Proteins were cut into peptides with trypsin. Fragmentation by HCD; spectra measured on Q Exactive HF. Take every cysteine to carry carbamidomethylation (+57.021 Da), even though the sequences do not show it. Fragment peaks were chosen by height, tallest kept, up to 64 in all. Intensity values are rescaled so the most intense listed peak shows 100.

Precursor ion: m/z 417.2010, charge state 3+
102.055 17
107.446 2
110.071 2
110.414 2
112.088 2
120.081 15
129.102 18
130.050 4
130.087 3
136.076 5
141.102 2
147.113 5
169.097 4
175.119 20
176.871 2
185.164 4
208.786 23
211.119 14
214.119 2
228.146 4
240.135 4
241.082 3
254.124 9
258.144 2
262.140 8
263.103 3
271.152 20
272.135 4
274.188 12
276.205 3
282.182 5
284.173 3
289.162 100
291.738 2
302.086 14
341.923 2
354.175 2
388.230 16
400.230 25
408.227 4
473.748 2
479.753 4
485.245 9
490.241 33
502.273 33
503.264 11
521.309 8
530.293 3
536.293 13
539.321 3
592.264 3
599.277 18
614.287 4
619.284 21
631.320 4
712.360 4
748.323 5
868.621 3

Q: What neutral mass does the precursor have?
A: Subtract 1.00728 from the m/z and multiply the result by 3: 1248.581 Da.

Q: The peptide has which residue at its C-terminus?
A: That is arginine (R).

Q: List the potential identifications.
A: ARFDEENNVR
Reliability: 99%
Not ruled out: n/a

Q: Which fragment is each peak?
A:
102.055,E immonium
112.088,R-NH3 immonium
120.081,F immonium
175.119,y1
211.119,b2-NH3
228.146,b2
274.188,y2
388.230,y3
485.245,y4-NH3
490.241,b4
502.273,y4
614.287,y5-NH3
619.284,b5
631.320,y5
748.323,b6